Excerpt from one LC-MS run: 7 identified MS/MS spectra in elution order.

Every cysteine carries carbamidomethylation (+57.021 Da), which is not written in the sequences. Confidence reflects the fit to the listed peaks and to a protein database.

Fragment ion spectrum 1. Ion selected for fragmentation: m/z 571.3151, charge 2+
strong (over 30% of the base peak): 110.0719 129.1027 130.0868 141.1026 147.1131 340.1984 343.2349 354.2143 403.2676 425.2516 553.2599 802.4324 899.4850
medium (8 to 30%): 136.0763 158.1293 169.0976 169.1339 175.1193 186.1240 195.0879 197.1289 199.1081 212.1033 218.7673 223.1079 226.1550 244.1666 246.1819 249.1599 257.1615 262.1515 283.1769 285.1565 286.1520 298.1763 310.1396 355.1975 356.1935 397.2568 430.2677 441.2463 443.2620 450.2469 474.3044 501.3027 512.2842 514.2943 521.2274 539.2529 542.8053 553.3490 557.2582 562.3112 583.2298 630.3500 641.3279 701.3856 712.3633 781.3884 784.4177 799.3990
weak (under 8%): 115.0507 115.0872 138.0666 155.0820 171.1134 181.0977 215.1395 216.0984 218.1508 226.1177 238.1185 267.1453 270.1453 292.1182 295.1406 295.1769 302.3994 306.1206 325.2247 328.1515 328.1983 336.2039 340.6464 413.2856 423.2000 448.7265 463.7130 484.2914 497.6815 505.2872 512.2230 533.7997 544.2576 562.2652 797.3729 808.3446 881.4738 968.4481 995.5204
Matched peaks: 147.1131 y1 +K, 246.1819 y2 +V, 343.2349 y3 +P, 430.2677 y4 +S, 501.3027 y5 +A, 630.3500 y6 +E, 701.3856 y7 +A, 802.4324 y8 +T, 899.4850 y9 +P, 450.2469 y9(2+), 340.1984 b2 +K(gg)P, 441.2463 b3 +T, 512.2842 b4 +A, 641.3279 b5 +E, 712.3633 b6 +A, 799.3990 b7 +S, 448.7265 b8(2+) +P, 995.5204 b9 +V, 129.1027 y1-H2O, 130.0868 y1-NH3, 325.2247 y3-H2O, 784.4177 y8-H2O, 881.4738 y9-H2O, 781.3884 b7-H2O, 484.2914 a4, 562.3112 parent-H2O(2+), 270.1453 int PTA, 355.1975 int ASPV, 557.2582 int PTAEAS
Peptide: K(gg)PTAEASPVK (very strong)
Molecular formula: C49H84N14O17
Precursor mass error: +1.5 ppm
Cleavages seen: 9 of 9
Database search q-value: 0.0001

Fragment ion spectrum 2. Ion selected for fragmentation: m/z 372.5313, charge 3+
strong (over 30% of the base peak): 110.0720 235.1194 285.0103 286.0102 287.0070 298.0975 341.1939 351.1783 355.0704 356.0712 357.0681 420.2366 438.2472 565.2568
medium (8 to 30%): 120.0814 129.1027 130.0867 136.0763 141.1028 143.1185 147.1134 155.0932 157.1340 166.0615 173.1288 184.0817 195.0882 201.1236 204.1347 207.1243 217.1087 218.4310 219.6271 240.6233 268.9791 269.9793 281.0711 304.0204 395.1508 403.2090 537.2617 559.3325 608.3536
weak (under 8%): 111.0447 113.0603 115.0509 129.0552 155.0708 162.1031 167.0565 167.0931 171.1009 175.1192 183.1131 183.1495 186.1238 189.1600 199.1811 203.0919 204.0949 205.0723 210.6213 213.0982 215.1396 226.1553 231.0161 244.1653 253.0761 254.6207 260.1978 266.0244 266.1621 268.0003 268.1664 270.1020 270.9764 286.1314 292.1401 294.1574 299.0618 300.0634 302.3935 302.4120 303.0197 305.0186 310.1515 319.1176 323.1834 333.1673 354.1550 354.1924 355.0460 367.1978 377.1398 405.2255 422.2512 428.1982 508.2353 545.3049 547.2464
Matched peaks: 147.1134 y1 +K, 204.1347 y2 +G, 341.1939 y3 +H, 171.1009 y3(2+), 438.2472 y4 +P, 219.6271 y4(2+), 608.3536 y6 +GI, 298.0975 b2 +HC, 395.1508 b3 +P, 508.2353 b4 +L, 254.6207 b4(2+), 565.2568 b5 +G, 129.1027 y1-H2O, 130.0867 y1-NH3, 186.1238 y2-H2O, 323.1834 y3-H2O, 420.2366 y4-H2O, 377.1398 b3-H2O, 547.2464 b5-H2O, 270.1020 a2, 537.2617 a5, 268.1664 int PLG, 292.1401 int PHG, 405.2255 int GIPH, 428.1982 int CPLG, 110.0720 H immonium
Peptide: HCPLGIPHGK (very strong)
Molecular formula: C49H78N16O12S
Precursor mass error: +1.3 ppm
Cleavages seen: 8 of 9
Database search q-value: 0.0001

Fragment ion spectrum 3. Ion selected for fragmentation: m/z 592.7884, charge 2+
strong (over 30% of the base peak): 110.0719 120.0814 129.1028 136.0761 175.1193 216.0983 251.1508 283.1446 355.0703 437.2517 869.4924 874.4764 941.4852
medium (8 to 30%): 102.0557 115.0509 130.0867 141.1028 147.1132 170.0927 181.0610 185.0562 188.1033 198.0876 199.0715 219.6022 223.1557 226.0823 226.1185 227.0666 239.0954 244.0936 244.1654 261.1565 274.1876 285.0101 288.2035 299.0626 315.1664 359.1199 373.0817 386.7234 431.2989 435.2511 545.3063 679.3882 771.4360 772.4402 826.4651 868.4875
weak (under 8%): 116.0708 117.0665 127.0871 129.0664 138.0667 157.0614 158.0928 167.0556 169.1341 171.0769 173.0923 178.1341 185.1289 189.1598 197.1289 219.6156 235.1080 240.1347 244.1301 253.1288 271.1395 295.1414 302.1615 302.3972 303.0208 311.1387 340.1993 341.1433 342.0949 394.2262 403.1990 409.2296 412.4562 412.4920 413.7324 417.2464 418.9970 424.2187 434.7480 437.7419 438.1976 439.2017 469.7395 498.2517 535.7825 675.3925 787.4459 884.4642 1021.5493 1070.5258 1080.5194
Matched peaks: 175.1193 y1 +R, 274.1876 y2 +V, 437.2517 y3 +Y, 679.3882 y4 +K(gg), 340.1993 y4(2+), 826.4651 y5 +F, 413.7324 y5(2+), 941.4852 y6 +D, 1070.5258 y7 +E, 244.0936 b2 +NE, 359.1199 b3 +D, 158.0928 y1-NH3, 226.0823 b2-H2O, 227.0666 b2-NH3, 342.0949 b3-NH3, 216.0983 a2, 102.0557 E immonium, 120.0814 F immonium, 136.0761 Y immonium
Peptide: NEDFK(gg)YVR (very strong)
Molecular formula: C52H77N15O17
Precursor mass error: +0.1 ppm
Cleavages seen: 7 of 7
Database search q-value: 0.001

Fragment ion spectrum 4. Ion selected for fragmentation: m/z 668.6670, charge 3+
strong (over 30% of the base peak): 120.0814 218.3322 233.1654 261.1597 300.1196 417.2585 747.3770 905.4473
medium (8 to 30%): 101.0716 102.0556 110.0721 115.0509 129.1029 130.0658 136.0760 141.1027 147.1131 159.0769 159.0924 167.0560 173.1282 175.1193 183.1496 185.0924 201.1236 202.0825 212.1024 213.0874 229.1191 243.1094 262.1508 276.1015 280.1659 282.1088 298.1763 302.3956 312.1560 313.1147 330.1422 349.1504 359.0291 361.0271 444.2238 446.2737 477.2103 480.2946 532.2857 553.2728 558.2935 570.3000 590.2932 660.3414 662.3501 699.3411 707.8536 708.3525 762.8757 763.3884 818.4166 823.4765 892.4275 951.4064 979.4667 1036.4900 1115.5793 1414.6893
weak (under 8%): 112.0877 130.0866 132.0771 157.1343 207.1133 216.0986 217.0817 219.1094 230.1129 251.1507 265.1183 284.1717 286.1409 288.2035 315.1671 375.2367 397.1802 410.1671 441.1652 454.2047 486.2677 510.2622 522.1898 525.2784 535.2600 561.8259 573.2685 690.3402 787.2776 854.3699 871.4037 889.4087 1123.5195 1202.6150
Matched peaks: 175.1193 y1 +R, 417.2585 y2 +K(gg), 532.2857 y3 +D, 660.3414 y4 +Q, 747.3770 y5 +S, 818.4166 y6 +A, 905.4473 y7 +S, 1115.5793 y9 +PI, 558.2935 y9(2+), 1202.6150 y10 +S, 1414.6893 y12 +PD, 707.8536 y12(2+), 261.1597 b2 +IF, 590.2932 b5 +SNQ, 889.4087 b8 +PDS, 699.3411 y12-NH3(2+), 762.8757 y13-H2O(2+), 444.2238 b4-H2O, 573.2685 b5-NH3, 871.4037 b8-H2O, 233.1654 a2, 280.1659 int SPI-H2O, 282.1088 int PDS-H2O, 298.1763 int SPI, 300.1196 int PDS, 330.1422 int SNQ, 349.1504 int FSN, 477.2103 int FSNQ, 101.0716 Q immonium, 112.0877 R-NH3 immonium, 120.0814 F immonium, 708.3525 y12(2+)+i
Peptide: IFSNQPDSPISASQDK(gg)R (very strong)
Molecular formula: C84H134N26O31
Precursor mass error: +4.2 ppm
Cleavages seen: 11 of 16
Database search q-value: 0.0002

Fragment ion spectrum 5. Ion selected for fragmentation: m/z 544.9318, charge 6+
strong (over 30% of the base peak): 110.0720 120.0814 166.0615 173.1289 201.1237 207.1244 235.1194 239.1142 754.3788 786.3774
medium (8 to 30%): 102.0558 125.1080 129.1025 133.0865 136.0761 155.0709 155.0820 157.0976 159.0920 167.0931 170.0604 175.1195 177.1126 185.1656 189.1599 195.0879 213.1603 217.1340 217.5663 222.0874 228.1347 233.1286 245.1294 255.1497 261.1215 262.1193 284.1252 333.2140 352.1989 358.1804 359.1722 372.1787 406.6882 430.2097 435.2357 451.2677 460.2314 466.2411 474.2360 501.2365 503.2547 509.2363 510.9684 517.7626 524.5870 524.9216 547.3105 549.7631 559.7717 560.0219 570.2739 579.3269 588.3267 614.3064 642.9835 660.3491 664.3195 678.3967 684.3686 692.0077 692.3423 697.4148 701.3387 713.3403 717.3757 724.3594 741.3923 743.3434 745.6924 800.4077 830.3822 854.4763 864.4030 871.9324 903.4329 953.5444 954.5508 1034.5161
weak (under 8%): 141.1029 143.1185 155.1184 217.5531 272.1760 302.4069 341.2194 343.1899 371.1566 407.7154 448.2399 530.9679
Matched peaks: 175.1195 y1 +R, 451.2677 y3 +YL, 588.3267 y4 +H, 717.3757 y5 +E, 864.4030 y6 +M(ox), 501.2365 y7(2+) +H, 549.7631 y8(2+) +P, 786.3774 y12(2+), 524.5870 y12(3+), 570.2739 y13(3+) +H, 903.4329 y14(2+) +P, 664.3195 y16(3+) +NA, 713.3403 y17(3+) +F, 745.6924 y18(3+) +P, 201.1237 b2 +LS, 435.2357 b4 +PH, 660.3491 b7 +PAG, 407.7154 b9(2+) +PG, 800.4077 y6-CH4SO, 1034.5161 y8-CH4SO, 517.7626 y8-CH4SO(2+), 754.3788 y12-CH4SO(2+), 173.1289 a2, 284.1252 int PGE, 359.1722 int PFN, 371.1566 int PGES, 430.2097 int PFNA, 460.2314 int PHPAG, 474.2360 int PYVN, 509.2363 int PAGPGE, 102.0558 E immonium, 110.0720 H immonium, 120.0814 F immonium, 136.0761 Y immonium, 524.9216 y12(3+)+i
Peptide: LSPHPAGPGESPFNAPHPYVNPHM(ox)EHYLR (very strong)
Molecular formula: C148H210N42O41S
Precursor mass error: +3.4 ppm
Cleavages seen: 17 of 28
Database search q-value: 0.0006

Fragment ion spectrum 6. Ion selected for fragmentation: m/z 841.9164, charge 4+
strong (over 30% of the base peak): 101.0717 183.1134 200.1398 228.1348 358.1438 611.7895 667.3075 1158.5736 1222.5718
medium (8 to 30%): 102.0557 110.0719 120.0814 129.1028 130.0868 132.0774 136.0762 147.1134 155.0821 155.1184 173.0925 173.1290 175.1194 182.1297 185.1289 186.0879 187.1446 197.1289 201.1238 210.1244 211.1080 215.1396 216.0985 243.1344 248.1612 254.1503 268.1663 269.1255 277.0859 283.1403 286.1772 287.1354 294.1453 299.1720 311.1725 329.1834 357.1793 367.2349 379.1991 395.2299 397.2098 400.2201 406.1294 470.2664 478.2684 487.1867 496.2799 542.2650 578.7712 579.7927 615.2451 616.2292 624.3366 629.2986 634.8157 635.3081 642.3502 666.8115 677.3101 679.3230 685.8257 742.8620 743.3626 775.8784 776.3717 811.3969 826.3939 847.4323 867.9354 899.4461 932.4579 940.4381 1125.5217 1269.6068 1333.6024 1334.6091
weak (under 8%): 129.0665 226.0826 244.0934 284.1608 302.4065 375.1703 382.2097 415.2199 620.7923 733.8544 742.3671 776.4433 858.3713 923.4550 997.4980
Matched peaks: 147.1134 y1 +K, 248.1612 y2 +T, 395.2299 y3 +F, 542.2650 y4 +M(ox), 679.3230 y5 +H, 826.3939 y6 +F, 940.4381 y7 +N, 1125.5217 y9 +GQ, 1222.5718 y10 +P, 611.7895 y10(2+), 775.8784 y13(2+) +TVQ, 811.3969 y14(2+) +A, 867.9354 y15(2+) +L, 932.4579 y16(2+) +E, 997.4980 y25(3+), 228.1348 b2 +QV, 375.1703 b3 +M(ox), 129.1028 y1-H2O, 130.0868 y1-NH3, 478.2684 y4-CH4SO, 1158.5736 y10-CH4SO, 579.7927 y10-CH4SO(2+), 1333.6024 y11-NH3, 666.8115 y11-H2O(2+), 667.3075 y11-NH3(2+), 923.4550 y16-H2O(2+), 210.1244 b2-H2O, 211.1080 b2-NH3, 311.1725 b3-CH4SO, 358.1438 b3-NH3, 487.1867 b4-NH3, 615.2451 b5-H2O, 616.2292 b5-NH3, 858.3713 b6-NH3, 578.7712 b9-NH3(2+), 629.2986 b10-NH3(2+), 685.8257 b11-H2O(2+), 742.3671 b12-H2O(2+), 742.8620 b12-NH3(2+), 899.4461 b15-NH3(2+), 101.0717 a1, 200.1398 a2, 155.0821 int PG, 173.0925 int AT, 173.1290 int TV-CO, 183.1134 int TV-H2O, 185.1289 int LA, 186.0879 int NA, 201.1238 int TV, 215.1396 int IE-CO, 216.0985 int TN, 243.1344 int IE, 268.1663 int LAT-H2O, 269.1255 int NAT-H2O, 277.0859 int M(ox)E, 283.1403 int QPG, 286.1772 int LAT, 287.1354 int NAT, 299.1720 int LNA, 329.1834 int TNI, 357.1793 int NIE, 382.2097 int VQPG, 400.2201 int LNAT, 406.1294 int M(ox)EE, 415.2199 int ELAT, 102.0557 E immonium, 110.0719 H immonium, 120.0814 F immonium, 743.3626 b12-NH3(2+)+i, 1334.6091 y11-NH3+i
Peptide: QVM(ox)EEK(gg)LNATNIELATVQPGQNFHM(ox)FTK (very strong)
Molecular formula: C145H230N40O48S2
Precursor mass error: +4.1 ppm
Cleavages seen: 15 of 27
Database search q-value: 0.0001

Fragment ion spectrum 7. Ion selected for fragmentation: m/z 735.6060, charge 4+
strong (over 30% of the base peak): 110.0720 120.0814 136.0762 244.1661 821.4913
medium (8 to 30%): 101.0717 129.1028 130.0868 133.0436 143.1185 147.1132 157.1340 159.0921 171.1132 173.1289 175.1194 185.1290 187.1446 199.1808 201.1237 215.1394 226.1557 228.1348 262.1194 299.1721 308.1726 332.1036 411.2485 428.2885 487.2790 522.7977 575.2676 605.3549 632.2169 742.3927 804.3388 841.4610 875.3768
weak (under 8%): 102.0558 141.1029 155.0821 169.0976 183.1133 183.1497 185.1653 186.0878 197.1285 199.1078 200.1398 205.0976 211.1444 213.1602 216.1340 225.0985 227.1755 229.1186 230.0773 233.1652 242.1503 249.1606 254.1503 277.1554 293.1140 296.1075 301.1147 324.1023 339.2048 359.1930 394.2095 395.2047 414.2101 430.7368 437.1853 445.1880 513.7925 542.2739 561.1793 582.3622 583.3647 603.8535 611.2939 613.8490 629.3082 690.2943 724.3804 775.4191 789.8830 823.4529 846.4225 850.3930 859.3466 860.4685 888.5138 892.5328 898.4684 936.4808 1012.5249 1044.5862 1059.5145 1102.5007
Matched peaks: 147.1132 y1 +K, 244.1661 y2 +P, 359.1930 y3 +D, 575.2676 y5 +SE, 690.2943 y6 +D, 804.3388 y7 +N, 875.3768 y8 +A, 1102.5007 y11 +GGL, 171.1132 b2 +LG, 308.1726 b3 +H, 395.2047 b4 +S, 542.2739 b5 +F, 629.3082 b6 +S, 742.3927 b7 +L, 841.4610 b8 +V, 1012.5249 b10 +GN, 129.1028 y1-H2O, 130.0868 y1-NH3, 226.1557 y2-H2O, 611.2939 b6-H2O, 724.3804 b7-H2O, 823.4529 b8-H2O, 143.1185 a2, 157.1340 int LA-CO, 173.1289 int SL-CO, 183.1133 int SL-H2O, 185.1290 int LA, 185.1653 int LV-CO, 186.0878 int AN, 201.1237 int SL, 205.0976 int FG, 213.1602 int LV, 225.0985 int HS, 228.1348 int GGL, 230.0773 int ND, 242.1503 int GLA, 249.1606 int YL-CO, 262.1194 int FGG, 277.1554 int YL, 296.1075 int CY-CO, 299.1721 int LAN, 301.1147 int AND, 324.1023 int CY, 414.2101 int GNK(gg), 437.1853 int CYL, 102.0558 E immonium, 110.0720 H immonium, 120.0814 F immonium, 133.0436 C(cam) immonium, 136.0762 Y immonium
Peptide: LGHSFSLVGNK(gg)CYLFGGLANDSEDPK (very strong)
Molecular formula: C129H195N35O42S
Precursor mass error: +1.0 ppm
Cleavages seen: 16 of 25
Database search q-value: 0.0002

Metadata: Source organism: Homo sapiens. Conditions of this sample: strain: U2OS; material: cells; treatment: MG132 (proteasome inhibitor); dose: 10 µM; time: 4 h; medium: DMEM with 10% fetal bovine serum; extract: diGly (K-ε-GG) antibody enrichment; fraction: pool P1. The enzyme used for digestion was trypsin. The peptide ions were fragmented by HCD; the mass spectrometer was Q Exactive.